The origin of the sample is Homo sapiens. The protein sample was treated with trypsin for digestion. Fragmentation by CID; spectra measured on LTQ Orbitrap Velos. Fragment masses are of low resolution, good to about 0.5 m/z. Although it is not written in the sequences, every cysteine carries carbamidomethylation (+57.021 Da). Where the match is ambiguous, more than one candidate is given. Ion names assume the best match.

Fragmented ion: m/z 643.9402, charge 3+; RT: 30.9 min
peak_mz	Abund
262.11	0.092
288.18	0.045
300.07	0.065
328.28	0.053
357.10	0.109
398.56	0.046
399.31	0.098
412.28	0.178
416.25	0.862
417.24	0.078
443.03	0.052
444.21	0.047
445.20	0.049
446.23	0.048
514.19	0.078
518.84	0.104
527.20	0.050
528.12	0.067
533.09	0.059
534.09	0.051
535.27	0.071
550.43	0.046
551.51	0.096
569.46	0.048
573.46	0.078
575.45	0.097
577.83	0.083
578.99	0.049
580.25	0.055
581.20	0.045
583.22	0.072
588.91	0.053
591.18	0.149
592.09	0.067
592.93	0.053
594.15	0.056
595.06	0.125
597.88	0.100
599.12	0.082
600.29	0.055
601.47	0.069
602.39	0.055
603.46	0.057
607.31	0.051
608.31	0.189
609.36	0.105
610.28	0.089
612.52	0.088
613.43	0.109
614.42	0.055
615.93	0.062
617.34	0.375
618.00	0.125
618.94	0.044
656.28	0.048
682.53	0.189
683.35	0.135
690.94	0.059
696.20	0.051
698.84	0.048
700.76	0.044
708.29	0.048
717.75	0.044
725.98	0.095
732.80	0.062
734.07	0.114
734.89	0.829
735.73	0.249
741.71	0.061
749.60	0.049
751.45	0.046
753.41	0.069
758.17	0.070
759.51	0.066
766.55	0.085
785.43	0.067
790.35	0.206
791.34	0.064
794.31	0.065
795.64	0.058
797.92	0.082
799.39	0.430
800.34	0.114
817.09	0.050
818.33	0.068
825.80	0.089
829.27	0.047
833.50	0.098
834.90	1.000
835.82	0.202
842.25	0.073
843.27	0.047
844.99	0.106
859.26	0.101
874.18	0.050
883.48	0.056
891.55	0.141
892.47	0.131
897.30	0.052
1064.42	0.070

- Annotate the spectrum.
  y4 412.28 | y5 +D 527.20 | y6 +E 656.28 | y7 +E 785.43 | y9(2+) +NH 518.84 | y13(2+) 734.89 | y14(2+) +E 799.39 | y15(2+) +A 834.90 | y16(3+) +N 595.06 | b2 +FN 262.11 | y13-18(2+) 725.98

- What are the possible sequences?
  FNAESQGCNHEEDAGVR[Label:13C(6)15N(4)], 0.99